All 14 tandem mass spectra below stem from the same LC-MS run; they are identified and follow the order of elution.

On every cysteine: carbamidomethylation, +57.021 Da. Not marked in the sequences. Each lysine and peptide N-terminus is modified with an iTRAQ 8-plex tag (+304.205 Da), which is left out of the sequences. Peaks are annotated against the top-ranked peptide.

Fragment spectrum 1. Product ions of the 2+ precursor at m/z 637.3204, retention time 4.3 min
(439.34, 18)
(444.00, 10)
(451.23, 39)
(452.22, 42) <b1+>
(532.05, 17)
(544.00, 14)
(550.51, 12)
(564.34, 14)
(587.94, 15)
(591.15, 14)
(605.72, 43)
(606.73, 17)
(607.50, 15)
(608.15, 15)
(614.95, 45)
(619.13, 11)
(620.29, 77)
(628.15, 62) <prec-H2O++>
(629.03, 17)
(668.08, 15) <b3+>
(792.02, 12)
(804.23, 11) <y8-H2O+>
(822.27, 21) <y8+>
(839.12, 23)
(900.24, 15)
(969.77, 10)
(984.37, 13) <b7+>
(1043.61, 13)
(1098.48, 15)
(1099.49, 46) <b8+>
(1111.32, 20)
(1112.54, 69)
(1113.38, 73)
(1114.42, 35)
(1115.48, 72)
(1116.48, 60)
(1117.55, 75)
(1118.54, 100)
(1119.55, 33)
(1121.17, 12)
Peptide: FSEGTSADR
Match probability: 0.95
Intensity explained: 17%; Source protein: 26S proteasome subunit RPT4 (RPT4, P53549); Position in protein: 291-299; Neutral mass: 1272.626 Da

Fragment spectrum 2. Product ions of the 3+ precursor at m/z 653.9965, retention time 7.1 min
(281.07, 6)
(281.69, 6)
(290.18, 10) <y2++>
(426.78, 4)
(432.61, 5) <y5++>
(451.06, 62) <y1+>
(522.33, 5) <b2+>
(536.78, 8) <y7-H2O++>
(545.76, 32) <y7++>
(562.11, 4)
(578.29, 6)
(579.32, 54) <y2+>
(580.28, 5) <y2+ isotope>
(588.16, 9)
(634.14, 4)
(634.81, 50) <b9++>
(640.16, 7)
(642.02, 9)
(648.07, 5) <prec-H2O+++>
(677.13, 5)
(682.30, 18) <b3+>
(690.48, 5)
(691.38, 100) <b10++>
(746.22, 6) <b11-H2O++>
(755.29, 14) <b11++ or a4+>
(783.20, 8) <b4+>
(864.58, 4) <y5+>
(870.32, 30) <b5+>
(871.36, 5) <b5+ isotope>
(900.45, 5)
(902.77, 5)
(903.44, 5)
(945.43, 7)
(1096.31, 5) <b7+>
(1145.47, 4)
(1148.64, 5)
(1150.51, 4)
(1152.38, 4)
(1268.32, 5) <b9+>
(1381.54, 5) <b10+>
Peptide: GCCTSPEDGLQK
Match probability: 0.99
Intensity explained: 81%; Source protein: Acetyl-CoA carboxylase (ACC1, Q00955); Position in protein: 230-241; Neutral mass: 1958.968 Da

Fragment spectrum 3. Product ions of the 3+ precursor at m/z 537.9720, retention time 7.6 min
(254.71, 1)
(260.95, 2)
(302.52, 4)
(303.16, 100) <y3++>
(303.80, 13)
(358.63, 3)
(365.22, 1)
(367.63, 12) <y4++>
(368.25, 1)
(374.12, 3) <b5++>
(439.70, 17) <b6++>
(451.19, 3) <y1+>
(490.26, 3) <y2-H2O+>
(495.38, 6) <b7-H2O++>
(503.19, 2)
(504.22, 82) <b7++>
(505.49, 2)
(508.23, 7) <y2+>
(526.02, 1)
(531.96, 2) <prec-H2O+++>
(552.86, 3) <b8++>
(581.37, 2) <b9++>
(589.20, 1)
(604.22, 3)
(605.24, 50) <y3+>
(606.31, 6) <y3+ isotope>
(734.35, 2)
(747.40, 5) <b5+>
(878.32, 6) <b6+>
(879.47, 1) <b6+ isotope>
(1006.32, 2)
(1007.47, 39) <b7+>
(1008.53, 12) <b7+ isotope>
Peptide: AVNTGMEPGK
Match probability: 0.99
Intensity explained: 91%; Source protein: Large ribosomal subunit protein uL10 (RPP0, P05317); Position in protein: 123-132; Neutral mass: 1610.894 Da

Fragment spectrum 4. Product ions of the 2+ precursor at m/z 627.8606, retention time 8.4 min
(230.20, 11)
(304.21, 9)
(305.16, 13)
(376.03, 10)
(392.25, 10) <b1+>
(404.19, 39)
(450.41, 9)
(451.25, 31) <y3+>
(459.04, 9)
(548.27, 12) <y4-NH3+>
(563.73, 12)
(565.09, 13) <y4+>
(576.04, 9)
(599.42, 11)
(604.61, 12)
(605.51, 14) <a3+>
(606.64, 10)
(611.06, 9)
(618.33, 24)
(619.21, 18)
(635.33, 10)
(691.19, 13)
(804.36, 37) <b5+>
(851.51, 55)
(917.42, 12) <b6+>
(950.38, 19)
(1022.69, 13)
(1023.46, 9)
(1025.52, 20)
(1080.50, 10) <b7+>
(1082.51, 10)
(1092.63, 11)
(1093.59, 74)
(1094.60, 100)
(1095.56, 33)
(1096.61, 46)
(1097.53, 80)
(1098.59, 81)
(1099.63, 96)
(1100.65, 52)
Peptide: SQLGNLYR
Match probability: 0.90
Intensity explained: 13%; Source protein: Nuclear transport factor 2 (NTF2, P33331); Position in protein: 25-32; Neutral mass: 1253.707 Da

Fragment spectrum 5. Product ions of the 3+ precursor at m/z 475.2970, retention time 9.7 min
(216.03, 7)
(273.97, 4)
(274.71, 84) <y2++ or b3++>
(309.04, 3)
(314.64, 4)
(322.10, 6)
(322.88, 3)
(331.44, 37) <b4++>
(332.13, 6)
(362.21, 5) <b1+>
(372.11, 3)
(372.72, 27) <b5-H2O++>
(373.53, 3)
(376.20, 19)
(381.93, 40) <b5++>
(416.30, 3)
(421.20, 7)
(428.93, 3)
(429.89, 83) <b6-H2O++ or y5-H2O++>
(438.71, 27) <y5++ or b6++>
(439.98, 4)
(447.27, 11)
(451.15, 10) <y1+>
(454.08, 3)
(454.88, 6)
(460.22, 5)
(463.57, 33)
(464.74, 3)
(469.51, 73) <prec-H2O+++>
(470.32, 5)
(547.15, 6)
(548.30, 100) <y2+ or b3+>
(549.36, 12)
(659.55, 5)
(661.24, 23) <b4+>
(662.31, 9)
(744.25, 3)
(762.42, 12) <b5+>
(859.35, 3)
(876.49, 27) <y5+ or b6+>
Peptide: GVSITNPK
Match probability: 0.99
Intensity explained: 75%; Source protein: Protein transport protein SEC31 (SEC31, P38968); Position in protein: 401-408; Neutral mass: 1422.869 Da

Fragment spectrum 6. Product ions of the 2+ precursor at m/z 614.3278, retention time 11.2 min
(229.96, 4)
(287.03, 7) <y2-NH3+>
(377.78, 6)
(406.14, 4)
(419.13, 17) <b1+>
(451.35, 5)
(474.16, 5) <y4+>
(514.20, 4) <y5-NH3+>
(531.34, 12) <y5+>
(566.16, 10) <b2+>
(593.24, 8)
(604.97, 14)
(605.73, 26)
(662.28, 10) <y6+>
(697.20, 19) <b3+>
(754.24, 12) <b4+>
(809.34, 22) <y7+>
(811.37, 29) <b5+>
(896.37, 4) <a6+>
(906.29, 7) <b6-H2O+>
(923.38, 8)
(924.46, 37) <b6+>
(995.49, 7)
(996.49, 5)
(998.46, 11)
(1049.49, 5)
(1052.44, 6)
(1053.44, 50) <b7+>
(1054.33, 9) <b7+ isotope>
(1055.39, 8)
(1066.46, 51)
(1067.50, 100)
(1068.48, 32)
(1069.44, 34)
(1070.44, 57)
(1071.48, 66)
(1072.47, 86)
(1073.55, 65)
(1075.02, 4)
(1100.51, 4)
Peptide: NFMGGIER
Match probability: 0.99
Intensity explained: 29%; Source protein: Eukaryotic translation initiation factor 5 (TIF5, P38431); Position in protein: 323-330; Neutral mass: 1226.641 Da

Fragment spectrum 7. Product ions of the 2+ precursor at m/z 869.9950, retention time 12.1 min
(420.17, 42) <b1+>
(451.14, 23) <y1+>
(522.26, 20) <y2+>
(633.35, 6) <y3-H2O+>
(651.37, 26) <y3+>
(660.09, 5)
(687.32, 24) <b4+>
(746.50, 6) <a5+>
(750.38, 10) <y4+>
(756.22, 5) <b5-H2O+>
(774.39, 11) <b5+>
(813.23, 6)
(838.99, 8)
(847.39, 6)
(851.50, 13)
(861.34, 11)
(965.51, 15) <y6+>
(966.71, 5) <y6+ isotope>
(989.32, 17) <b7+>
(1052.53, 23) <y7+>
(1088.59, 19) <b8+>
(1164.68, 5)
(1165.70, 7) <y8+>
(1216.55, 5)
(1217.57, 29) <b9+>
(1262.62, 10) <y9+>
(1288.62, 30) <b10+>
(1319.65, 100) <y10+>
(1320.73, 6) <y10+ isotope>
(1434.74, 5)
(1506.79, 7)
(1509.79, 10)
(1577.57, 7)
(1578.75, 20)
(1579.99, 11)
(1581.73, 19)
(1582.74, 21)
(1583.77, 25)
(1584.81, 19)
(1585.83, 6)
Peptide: DGPLSTNVEAK
Match probability: 0.99
Intensity explained: 67%; Source protein: Non-selective voltage-gated ion channel 1 (POR1, P04840); Position in protein: 51-61; Neutral mass: 1737.975 Da

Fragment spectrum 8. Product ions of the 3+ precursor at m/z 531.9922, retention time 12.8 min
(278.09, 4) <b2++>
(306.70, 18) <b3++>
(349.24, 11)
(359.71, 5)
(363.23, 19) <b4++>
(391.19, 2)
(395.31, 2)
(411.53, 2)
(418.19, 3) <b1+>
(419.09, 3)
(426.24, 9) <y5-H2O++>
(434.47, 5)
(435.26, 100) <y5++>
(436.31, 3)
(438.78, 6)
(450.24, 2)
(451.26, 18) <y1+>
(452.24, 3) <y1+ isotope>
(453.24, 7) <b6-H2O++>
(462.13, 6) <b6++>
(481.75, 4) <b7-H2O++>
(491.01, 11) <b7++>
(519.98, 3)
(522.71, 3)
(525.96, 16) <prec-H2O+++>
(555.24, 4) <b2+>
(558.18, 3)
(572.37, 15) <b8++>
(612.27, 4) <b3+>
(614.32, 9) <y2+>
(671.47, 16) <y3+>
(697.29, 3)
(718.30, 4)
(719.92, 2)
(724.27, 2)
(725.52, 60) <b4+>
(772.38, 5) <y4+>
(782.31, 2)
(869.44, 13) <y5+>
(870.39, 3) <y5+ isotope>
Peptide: LHGLPTGYK
Match probability: 0.99
Intensity explained: 84%; Source protein: GMP synthase [glutamine-hydrolyzing] (GUA1, P38625); Position in protein: 142-150; Neutral mass: 1592.955 Da

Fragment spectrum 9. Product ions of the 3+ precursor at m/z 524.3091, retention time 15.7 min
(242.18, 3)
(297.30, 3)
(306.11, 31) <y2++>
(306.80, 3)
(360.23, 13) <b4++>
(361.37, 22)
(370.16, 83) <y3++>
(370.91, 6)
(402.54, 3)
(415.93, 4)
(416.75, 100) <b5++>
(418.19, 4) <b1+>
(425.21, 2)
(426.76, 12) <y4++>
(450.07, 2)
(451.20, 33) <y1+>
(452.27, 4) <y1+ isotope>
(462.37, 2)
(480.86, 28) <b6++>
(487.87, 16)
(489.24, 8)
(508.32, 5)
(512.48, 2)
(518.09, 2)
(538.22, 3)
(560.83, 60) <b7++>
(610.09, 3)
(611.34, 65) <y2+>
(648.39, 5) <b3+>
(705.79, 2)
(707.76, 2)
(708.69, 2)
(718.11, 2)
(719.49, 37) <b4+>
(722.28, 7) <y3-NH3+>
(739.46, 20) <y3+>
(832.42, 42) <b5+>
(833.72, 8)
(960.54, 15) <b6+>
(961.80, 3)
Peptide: LTEAIQCK
Match probability: 0.99
Intensity explained: 84%; Source protein: Gamma-glutamyl phosphate reductase (PRO2, P54885); Position in protein: 308-315; Neutral mass: 1569.905 Da

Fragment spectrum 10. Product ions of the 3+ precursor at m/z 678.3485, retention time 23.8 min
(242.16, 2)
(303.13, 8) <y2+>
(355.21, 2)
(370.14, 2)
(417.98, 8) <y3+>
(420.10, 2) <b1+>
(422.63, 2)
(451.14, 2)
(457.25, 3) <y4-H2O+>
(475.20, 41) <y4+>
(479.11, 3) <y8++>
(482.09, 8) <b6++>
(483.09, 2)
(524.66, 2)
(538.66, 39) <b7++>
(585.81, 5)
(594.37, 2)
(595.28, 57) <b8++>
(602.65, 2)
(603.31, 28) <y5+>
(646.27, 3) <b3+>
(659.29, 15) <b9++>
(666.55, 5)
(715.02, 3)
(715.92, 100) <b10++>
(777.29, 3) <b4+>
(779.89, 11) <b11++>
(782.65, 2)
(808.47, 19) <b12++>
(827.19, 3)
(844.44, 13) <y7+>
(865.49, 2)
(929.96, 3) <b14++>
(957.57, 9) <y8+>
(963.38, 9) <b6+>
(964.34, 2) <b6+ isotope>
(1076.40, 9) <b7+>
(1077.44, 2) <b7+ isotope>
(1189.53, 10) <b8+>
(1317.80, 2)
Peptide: DPEMGEIIQLQGDQR
Match probability: 0.99
Intensity explained: 91%; Source protein: Eukaryotic translation initiation factor eIF-1 (SUI1, P32911); Position in protein: 71-85; Neutral mass: 2032.024 Da

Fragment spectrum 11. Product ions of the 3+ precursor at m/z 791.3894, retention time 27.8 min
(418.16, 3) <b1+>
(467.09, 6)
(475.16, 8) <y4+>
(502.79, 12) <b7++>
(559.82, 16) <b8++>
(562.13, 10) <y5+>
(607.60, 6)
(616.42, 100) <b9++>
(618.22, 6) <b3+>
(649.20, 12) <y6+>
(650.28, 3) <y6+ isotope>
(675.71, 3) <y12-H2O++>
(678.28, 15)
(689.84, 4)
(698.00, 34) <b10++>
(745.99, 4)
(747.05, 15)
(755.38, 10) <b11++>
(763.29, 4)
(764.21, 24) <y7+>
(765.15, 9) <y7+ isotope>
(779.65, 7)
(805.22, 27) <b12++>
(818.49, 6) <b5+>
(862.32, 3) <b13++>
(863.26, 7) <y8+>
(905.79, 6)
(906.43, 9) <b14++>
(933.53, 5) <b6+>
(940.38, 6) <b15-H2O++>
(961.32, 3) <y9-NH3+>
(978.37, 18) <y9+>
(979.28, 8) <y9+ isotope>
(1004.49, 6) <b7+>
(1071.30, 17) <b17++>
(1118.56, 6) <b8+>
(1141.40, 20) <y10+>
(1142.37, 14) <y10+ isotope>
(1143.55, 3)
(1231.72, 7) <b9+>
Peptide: IAESLDANLYDVDSSNEGR
Match probability: 0.99
Intensity explained: 86%; Source protein: V-type proton ATPase subunit a, vacuolar isoform (VPH1, P32563); Position in protein: 252-270; Neutral mass: 2371.146 Da

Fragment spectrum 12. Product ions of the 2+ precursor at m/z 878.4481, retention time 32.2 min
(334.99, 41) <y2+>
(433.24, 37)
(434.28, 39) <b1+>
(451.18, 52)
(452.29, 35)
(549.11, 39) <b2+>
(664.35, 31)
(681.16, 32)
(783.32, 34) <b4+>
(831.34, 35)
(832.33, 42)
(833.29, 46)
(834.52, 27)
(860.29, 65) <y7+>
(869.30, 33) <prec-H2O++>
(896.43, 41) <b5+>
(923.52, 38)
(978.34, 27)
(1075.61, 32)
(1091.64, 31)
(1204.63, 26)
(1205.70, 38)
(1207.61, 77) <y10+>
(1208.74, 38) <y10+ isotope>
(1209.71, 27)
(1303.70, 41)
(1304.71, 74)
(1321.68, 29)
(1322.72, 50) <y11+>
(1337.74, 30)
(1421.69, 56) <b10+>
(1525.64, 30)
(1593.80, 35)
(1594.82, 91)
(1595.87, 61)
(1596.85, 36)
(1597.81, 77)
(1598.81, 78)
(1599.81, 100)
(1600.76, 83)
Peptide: EDSFIPLSLDCR
Match probability: 0.90
Intensity explained: 28%; Source protein: UPF0587 protein YCR090C (YCR090C, P25654); Position in protein: 114-125; Neutral mass: 1754.882 Da

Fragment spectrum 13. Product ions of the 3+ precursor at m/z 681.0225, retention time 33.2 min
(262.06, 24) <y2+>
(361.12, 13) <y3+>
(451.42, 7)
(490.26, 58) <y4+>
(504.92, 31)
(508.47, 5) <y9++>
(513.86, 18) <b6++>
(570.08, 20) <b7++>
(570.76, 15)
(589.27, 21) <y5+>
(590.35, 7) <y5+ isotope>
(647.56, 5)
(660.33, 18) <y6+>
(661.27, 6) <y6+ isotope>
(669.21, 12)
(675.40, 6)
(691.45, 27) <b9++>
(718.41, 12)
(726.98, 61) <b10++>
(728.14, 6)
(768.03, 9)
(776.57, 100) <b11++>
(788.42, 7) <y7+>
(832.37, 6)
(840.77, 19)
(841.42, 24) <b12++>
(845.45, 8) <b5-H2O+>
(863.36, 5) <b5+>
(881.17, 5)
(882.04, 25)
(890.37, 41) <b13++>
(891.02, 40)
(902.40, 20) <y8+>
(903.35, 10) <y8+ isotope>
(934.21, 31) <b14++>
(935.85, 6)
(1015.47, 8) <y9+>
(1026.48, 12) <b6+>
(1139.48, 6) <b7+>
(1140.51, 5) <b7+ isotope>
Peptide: NDLESYLNQAVEVSR
Match probability: 0.99
Intensity explained: 73%; Source protein: Multifunctional protein URA2 (URA2, P07259); Position in protein: 1152-1166; Neutral mass: 2040.046 Da

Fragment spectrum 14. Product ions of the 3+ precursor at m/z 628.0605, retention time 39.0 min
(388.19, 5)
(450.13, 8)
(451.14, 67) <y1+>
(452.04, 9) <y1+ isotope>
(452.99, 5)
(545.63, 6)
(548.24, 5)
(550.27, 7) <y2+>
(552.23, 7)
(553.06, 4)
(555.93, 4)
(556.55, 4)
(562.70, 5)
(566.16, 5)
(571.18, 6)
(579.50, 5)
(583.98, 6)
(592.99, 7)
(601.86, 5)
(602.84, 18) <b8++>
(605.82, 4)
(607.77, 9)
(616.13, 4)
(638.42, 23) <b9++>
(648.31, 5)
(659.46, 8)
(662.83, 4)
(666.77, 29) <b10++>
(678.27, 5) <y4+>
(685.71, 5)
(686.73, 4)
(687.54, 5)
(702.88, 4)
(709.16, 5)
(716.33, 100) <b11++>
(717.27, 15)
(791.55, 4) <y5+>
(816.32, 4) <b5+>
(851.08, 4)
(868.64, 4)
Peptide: ILDGIFQIAGVK
Match probability: 0.99
Intensity explained: 62%; Source protein: Histidine--tRNA ligase, mitochondrial (HTS1, P07263); Position in protein: 215-226; Neutral mass: 1881.160 Da

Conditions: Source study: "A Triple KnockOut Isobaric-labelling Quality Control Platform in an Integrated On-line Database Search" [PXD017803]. The sample originates from Saccharomyces cerevisiae. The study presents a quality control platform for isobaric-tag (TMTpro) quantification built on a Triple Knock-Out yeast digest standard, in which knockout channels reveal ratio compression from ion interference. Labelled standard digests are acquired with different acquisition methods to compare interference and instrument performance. Yeast digests labelled with TMTpro following the SL-TMT protocol; analysed on Orbitrap Fusion/Fusion Lumos by real-time search SPS-MS3 or high-resolution MS2. Proteins were proteolysed with trypsin. Dissociation method: CID. Fragments were measured at unit resolution, so match them within 0.5 m/z.